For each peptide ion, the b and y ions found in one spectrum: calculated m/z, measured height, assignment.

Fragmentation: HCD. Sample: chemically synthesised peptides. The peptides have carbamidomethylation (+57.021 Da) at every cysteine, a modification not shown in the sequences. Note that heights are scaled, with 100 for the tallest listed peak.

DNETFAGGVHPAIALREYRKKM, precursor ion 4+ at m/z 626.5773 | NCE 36
150.058[4](y1)  230.077[35](b2)  278.153[2](y2)  359.120[8](b3)  460.167[2](b4)
492.622[5](y12+++)  538.308[17](y13+++)  590.338[7](y15+++)  597.842[3](y9++)  609.345[32](y16+++)
633.024[54](y17+++)  654.384[2](y10++)  682.047[30](y18+++)  689.903[5](y11++)  715.730[8](y19+++)
725.413[3](y5)  738.429[100](y12++)  785.417[1](b21+++)  806.959[40](y13++)  854.455[2](y6)
856.493[5](y14++)  885.004[7](y15++)  913.515[43](y16++)  949.033[31](y17++)  1022.567[5](y18++)

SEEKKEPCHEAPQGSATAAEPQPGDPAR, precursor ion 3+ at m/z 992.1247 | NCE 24
217.082[3](b2)  343.209[62](y3)  419.214[6](y8++)  602.314[5](b5)  612.310[22](y6)
627.775[7](b10++)  663.293[28](b11++)  731.357[14](b6)  775.849[10](b13++)  804.360[10](b14++)
825.398[47](y17++)  837.421[73](y8)  847.876[9](b15++)  860.916[11](y18++)  883.394[23](b16++)
925.437[4](y19++)  933.918[22](b17++)  966.464[19](y9)  969.437[32](b18++)  993.967[6](y20++)
1004.955[32](b19++)  1037.501[22](y10)  1069.476[100](b20++)  1073.982[3](y21++)  1108.538[16](y11)
1118.003[4](b21++)  1122.509[27](y22++)  1125.499[4](b9)  1182.032[23](b22++)  1187.030[7](y23++)
1209.586[13](y12)  1251.077[7](y24++)  1254.542[9](b10)  1280.623[8](y13)  1316.583[62](b25++)
1325.579[21](b11)  1424.676[4](y15)  1649.788[6](y17)  1720.825[3](y18)

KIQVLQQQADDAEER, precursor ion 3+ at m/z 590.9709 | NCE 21
175.119[3](y1)  242.186[5](b2)  291.702[5](b5++)  304.162[8](y2)  310.138[1](y5++)
355.732[22](b6++)  367.651[4](y6++)  370.245[23](b3)  403.170[10](y7++)  419.761[32](b7++)
433.204[12](y3)  467.199[16](y8++)  469.313[38](b4)  483.790[62](b8++)  504.241[17](y4)
519.309[50](b9++)  531.228[29](y9++)  576.822[9](b10++)  582.397[58](b5)  595.258[28](y10++)
619.268[28](y5)  634.336[7](b11++)  651.800[26](y11++)  669.854[4](b12++)  701.334[15](y12++)
710.456[47](b6)  734.295[90](y6)  765.363[6](y13++)  805.332[100](y7)  838.515[19](b7)
933.391[27](y8)  966.573[6](b8)  1037.610[1](b9)  1061.449[7](y9)

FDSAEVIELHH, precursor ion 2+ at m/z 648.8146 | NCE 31
156.077[100](y1)  263.103[72](b2)  293.136[40](y2)  350.135[33](b3)  406.220[24](y3)
421.172[7](b4)  438.732[3](y7++)  517.767[10](y9++)  535.262[34](y4)  550.214[11](b5)
575.280[3](y10++)  648.346[66](y5)  747.415[47](y6)  876.457[34](y7)  947.495[17](y8)
1034.526[27](y9)  1149.553[12](y10)